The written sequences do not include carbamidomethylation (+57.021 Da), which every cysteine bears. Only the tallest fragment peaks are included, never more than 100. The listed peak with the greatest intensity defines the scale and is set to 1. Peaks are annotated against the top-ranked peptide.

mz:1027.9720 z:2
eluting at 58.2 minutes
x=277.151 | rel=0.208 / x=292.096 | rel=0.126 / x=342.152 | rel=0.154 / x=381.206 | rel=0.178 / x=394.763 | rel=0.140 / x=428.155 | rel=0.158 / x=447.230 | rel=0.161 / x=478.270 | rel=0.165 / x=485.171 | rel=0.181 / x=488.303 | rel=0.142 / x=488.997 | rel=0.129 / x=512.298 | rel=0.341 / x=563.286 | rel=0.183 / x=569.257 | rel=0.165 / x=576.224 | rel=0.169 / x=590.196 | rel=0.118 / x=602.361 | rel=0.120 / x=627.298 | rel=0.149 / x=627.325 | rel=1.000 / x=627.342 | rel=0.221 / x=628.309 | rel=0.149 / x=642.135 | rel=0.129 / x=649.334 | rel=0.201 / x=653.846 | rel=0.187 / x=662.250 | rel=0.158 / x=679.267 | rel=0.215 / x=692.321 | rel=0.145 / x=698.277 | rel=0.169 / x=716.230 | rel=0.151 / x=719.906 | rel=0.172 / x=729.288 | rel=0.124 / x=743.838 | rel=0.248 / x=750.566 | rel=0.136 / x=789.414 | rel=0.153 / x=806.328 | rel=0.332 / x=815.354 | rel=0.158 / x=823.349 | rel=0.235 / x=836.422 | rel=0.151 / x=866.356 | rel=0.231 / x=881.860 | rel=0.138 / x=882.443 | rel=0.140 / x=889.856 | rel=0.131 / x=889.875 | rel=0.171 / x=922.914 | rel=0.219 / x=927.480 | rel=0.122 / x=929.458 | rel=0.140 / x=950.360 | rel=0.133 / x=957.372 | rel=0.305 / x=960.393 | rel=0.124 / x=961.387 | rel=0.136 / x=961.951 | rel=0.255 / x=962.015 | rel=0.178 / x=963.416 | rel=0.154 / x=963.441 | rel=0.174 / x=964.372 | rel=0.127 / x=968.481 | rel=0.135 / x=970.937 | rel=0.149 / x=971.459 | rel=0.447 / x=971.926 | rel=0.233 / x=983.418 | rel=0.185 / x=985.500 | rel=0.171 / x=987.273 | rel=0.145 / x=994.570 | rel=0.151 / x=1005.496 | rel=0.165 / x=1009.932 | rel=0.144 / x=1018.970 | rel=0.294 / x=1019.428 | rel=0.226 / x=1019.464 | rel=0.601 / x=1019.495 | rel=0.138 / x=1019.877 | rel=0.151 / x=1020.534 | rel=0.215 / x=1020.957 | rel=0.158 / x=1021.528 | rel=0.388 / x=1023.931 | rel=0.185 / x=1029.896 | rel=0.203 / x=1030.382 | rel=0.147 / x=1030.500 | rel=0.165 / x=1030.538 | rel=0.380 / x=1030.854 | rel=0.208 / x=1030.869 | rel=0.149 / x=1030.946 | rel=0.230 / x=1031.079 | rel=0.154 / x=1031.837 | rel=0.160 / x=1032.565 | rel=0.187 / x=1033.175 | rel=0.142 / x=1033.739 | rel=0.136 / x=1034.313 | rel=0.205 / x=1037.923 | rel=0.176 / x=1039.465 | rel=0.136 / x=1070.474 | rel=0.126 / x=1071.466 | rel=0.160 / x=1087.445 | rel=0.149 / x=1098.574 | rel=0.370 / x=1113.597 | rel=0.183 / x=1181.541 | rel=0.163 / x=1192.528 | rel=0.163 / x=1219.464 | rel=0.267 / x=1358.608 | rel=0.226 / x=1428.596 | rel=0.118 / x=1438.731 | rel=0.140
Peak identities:
512.298,b5
569.257,y5
627.342,b6
729.288,y6
922.914,y16^2+
957.372,y8
961.951,b17^2+
968.481,b9-NH3
971.459,y17^2+
985.500,b9
1018.970,precursor-H2O^2+
1019.464,precursor-NH3^2+
1070.474,y9
1098.574,b10
1428.596,y12
Shortlist:
- IPSITDPNFINNCLDAHN [0.95]
Mods: only the fixed ones; Elemental formula: C88H135N25O30S; Calculated mass: 2053.9527 Da; Precursor error: -11.3 ppm; Bonds covered: 9 of 17; Termini: one end was not made by the enzyme; Stretches of unproven order: S3-T5, P7-F9, L14-H17

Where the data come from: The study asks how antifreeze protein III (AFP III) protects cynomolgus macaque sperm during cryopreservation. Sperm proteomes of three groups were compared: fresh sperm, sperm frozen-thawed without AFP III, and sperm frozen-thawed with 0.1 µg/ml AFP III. The sample: organism: Macaca fascicularis; material: sperm. Proteolysis was carried out with trypsin. Analysis was carried out on timsTOF Pro.